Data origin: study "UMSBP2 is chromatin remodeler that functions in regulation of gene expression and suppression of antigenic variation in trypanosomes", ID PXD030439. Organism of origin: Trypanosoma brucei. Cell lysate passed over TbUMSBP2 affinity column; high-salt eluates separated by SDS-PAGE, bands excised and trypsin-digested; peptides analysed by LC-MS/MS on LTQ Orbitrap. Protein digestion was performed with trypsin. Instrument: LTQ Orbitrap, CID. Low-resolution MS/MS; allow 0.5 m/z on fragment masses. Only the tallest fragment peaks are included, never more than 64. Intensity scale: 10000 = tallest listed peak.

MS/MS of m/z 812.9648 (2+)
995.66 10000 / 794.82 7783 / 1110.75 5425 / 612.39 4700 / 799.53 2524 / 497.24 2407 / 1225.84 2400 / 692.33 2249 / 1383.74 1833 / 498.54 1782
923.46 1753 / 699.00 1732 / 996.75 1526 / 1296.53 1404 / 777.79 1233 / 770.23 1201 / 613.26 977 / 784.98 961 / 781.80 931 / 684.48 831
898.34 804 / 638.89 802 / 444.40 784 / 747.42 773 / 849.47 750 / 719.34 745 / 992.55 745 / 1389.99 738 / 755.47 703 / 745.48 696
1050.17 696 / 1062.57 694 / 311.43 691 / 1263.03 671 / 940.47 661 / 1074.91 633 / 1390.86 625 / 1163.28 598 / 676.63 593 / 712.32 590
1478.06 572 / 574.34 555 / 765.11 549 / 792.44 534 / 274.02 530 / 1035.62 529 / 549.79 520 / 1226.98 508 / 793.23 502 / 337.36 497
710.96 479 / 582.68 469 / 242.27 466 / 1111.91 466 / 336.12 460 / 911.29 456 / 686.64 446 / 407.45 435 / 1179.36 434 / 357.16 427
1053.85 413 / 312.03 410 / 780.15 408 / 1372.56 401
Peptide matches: {"QISADDPVLLELIAK": "99%"}
Chemical formula: C73H125N17O24 | Monoisotopic mass: 1623.9083 Da | Error: +4.1 ppm | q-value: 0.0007 | Source protein: UV excision repair protein RAD23 (Tb03.26J7.270, Q580M6) | Protein positions: 183-197 | Neutral mass: 1623.915 Da | Residues the ladder does not order: Q1-I2, L10-E11, L12-K15
Peak annotations: y9 = 995.66, y10 = 1110.75, b6-H2O = 612.39, y7 = 799.53, b5-H2O = 497.24, y11 = 1225.84, y13++ = 692.33, y13 = 1383.74, y9++ = 498.54, y9 13C = 996.75, y12 = 1296.53, y8 = 898.34, y4 = 444.40, b10-NH3 = 1035.62, y11 13C = 1226.98, b2 = 242.27, y10 13C = 1111.91, y6 = 686.64, b3-NH3 = 312.03